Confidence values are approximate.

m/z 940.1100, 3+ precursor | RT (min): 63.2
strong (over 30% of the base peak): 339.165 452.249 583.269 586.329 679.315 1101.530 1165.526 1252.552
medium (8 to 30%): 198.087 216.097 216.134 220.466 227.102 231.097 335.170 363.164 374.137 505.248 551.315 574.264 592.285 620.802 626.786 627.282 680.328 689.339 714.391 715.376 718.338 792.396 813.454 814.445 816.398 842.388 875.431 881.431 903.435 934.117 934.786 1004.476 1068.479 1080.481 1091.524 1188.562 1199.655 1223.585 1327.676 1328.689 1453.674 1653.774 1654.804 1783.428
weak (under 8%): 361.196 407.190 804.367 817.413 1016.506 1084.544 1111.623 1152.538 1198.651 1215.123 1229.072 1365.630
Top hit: GSAFSTSISKQETELSPEM[Oxidation]ISSGSWR
Probability: 90%
Competing matches: -
Mods: oxidation on M19
Elemental formula: C119H188N32O45S
Calculated mass: 2817.3127 Da
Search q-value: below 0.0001
Taxon: Homo sapiens
Ion assignments:
198.087,b(3)-H2O
216.097,b(3)
216.134,internal SK
227.102,internal PE
231.097,internal ET
335.170,a(4)
361.196,y(2)
363.164,b(4)
374.137,internal PEM[Oxidation]
407.190,internal AFST
505.248,y(4)
574.264,y(5)-H2O
583.269,y(10)^2
592.285,y(5)
626.786,y(11)^2
679.315,y(6)
718.338,b(14)-H2O^2
792.396,y(7)
875.431,y(8)-CH4SO
934.117,parent-H2O^3
1004.476,y(9)-CH4SO
1068.479,y(9)
1101.530,y(10)-CH4SO
1165.526,y(10)
1188.562,y(11)-CH4SO
1223.585,b(12)
1252.552,y(11)
1365.630,y(12)
1453.674,b(14)
1653.774,b(16)

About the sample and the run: Species sampled: Homo sapiens. Proteolytic enzyme: trypsin. Fragmentation was carried out by HCD, with Q Exactive HF-X as the instrument.